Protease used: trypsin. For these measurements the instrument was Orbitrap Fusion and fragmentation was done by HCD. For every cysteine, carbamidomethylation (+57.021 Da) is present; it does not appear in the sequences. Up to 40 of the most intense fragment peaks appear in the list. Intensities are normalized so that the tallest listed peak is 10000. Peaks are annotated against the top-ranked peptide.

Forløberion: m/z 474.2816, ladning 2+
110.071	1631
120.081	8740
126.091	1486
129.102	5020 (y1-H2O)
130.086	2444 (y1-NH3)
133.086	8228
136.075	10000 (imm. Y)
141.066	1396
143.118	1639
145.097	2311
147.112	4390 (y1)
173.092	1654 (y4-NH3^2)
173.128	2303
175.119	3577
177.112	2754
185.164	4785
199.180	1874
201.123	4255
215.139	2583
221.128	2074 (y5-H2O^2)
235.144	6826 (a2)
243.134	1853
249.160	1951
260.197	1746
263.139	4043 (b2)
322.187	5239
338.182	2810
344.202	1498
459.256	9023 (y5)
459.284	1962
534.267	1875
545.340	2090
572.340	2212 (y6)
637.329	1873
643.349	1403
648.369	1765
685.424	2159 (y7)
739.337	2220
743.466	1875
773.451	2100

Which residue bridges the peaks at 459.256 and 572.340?
The spacing comes out at 113.084. That corresponds to leucine or isoleucine (L/I), residue mass 113.084.

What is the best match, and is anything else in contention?
1) VYLLPGTGK | 0.99

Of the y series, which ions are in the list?
y1, y5, y6 and y7.